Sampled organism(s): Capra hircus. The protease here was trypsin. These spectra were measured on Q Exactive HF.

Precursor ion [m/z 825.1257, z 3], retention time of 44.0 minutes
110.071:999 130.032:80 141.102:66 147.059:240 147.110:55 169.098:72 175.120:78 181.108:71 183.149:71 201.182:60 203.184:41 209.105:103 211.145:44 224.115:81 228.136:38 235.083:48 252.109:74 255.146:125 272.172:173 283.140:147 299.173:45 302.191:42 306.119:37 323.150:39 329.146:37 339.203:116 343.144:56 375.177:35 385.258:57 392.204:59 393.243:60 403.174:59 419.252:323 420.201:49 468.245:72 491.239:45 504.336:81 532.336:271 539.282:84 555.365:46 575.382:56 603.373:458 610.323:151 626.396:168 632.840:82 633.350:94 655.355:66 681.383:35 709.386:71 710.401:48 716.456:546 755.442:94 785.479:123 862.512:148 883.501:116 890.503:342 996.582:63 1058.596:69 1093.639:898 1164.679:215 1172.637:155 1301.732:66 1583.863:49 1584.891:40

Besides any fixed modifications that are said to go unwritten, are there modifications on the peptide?
Yes, modified as follows: an iTRAQ 8-plex tag on the N-terminus and propionamide on C5.

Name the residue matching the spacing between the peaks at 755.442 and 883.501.
The residue mass of glutamine (Q) is 128.059, which matches the gap of 128.059.

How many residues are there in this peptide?
Peptide length = 20 residues.

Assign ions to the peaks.
Imm-H: 110.07
int(PA-CO): 141.10
int(PA): 169.10
y1: 175.12
int(HA-CO): 181.11
int(PL-CO): 183.15
int(HA): 209.11
int(PL): 211.15
int(NH-CO): 224.12
int(NH): 252.11
y2-NH3: 255.15
y2: 272.17
int(PAN): 283.14
int(QEA): 329.15
int(PLQ): 339.20
int(C(+71.04)PA): 343.14
y3: 385.26
b1: 419.25
int(PANH): 420.20
int(PLQE): 468.25
int(PANHA): 491.24
a2: 504.34
b2: 532.34
int(PLQEA): 539.28
y5: 555.37
a3: 575.38
b3: 603.37
int(PLQEAA): 610.32
y6: 626.40
b9 2+: 655.36
b4: 716.46
y7: 755.44
a5: 862.51
y8: 883.50
b5: 890.50
y9: 996.58
b7: 1058.60
y10: 1093.64
y11: 1164.68
b8: 1172.64
y12: 1301.73
y15: 1583.86

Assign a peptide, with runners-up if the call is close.
(+304.21)-NLALC(+71.04)PANHAPLQEAAVIPR
Posterior probability: 90%

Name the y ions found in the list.
y1, y2, y3, y5, y6, y7, y8, y9, y10, y11, y12 and y15.

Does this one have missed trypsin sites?
There are none.